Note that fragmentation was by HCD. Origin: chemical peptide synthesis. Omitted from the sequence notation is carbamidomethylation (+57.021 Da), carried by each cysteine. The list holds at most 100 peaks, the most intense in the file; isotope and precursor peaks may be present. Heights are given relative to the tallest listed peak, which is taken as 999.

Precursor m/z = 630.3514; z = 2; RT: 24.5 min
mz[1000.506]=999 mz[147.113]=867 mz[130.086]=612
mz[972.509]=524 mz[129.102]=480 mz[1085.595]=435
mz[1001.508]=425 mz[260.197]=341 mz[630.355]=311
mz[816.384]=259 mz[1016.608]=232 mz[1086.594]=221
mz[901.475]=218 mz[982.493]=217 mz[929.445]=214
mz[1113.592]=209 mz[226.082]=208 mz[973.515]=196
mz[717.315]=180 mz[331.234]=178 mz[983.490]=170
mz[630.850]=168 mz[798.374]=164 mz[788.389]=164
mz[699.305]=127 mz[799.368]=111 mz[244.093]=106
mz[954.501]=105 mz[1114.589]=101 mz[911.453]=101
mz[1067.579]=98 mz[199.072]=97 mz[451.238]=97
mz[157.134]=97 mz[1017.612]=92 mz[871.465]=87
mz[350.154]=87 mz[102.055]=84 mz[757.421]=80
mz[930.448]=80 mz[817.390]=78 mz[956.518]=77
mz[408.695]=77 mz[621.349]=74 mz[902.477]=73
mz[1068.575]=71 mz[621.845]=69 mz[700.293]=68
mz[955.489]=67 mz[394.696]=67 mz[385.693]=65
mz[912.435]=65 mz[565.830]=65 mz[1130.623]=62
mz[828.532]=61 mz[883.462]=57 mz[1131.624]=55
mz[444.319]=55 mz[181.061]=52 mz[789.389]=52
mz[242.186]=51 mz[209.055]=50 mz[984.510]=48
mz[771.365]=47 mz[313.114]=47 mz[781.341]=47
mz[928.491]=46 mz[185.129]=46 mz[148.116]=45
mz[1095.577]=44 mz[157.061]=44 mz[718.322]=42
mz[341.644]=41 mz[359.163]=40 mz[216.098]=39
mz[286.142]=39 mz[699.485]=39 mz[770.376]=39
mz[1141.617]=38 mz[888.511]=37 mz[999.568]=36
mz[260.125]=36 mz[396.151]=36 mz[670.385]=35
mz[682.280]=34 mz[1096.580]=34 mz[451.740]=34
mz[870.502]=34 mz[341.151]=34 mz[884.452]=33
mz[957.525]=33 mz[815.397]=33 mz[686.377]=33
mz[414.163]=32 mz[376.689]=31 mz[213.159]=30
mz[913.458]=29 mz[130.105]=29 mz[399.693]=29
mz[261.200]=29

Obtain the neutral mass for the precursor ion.
(m/z − 1.00728) × 2 = 1258.688 Da.

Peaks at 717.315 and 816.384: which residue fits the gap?
The step is 99.069; valine (V) has residue mass 99.068 and matches it.

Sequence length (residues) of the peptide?
Number of residues: 11.

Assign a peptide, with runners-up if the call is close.
ENSTERVIAIK
ID confidence: very high, 99%

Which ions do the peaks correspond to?
147.11 = y1 +K; 260.20 = y2 +I; 331.23 = y3 +A; 444.32 = y4 +I; 699.49 = y6 +RV; 828.53 = y7 +E; 1016.61 = y9 +ST; 565.83 = y10++ +N; 244.09 = b2 +EN; 717.32 = b6; 359.16 = b6++; 816.38 = b7 +V; 408.70 = b7++; 1000.51 = b9 +IA; 1113.59 = b10 +I; 129.10 = y1-H2O; 130.09 = y1-NH3; 242.19 = y2-H2O; 226.08 = b2-H2O; 313.11 = b3-H2O; 414.16 = b4-H2O; 699.31 = b6-H2O; 700.29 = b6-NH3; 350.15 = b6-H2O++; 798.37 = b7-H2O; 399.69 = b7-H2O++; 911.45 = b8-H2O; 912.44 = b8-NH3; 982.49 = b9-H2O; 1095.58 = b10-H2O; 102.06 = a1; 216.10 = a2; 788.39 = a7; 972.51 = a9; 1085.60 = a10; 621.35 = parent-H2O++; 630.36 = parent++; 157.13 = internal-IA-CO; 185.13 = internal-IA; 213.16 = internal-VI; 130.11 = y1-H2O iso1; 148.12 = y1 iso1; 261.20 = y2 iso1; 621.85 = parent-H2O++ iso1; 718.32 = b6 iso1; 789.39 = a7 iso1; 817.39 = b7 iso1; 973.52 = a9 iso1; 983.49 = b9-H2O iso1; 1001.51 = b9 iso1; 1017.61 = y9 iso1; 1086.59 = a10 iso1; 1096.58 = b10-H2O iso1; 1114.59 = b10 iso1